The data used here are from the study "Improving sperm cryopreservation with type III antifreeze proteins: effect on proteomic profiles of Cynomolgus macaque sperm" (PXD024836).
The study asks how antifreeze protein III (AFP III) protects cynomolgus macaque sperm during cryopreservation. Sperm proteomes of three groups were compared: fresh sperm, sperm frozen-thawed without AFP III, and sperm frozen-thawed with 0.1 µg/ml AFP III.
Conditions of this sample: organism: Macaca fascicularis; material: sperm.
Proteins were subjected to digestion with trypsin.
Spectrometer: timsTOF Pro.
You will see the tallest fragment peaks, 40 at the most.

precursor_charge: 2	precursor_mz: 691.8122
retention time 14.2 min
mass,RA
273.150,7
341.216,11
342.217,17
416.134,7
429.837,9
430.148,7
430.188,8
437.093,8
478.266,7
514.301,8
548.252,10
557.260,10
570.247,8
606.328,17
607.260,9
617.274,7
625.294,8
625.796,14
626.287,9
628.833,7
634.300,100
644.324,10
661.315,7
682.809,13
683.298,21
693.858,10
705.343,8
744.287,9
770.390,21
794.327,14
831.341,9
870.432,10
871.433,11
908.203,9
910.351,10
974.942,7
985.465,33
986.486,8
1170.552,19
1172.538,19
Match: DPGQDTYQHPPK (0.99)
Modifications: none
Precursor error: -11.8 ppm
Intensity explained: 54%
Backbone bonds with an ion: 9 of 11
Assignments:
- 341.216: y3 +PPK
- 478.266: y4 +H
- 606.328: y5 +Q
- 870.432: y7 +TY
- 985.465: y8 +D
- 557.260: y9++ +Q
- 1170.552: y10 +G
- 634.300: y11++ +P
- 570.247: b10++
- 548.252: y9-H2O++
- 625.294: y11-H2O++
- 625.796: y11-NH3++
- 682.809: p-H2O++
- 683.298: p-NH3++
- 871.433: y7 M+1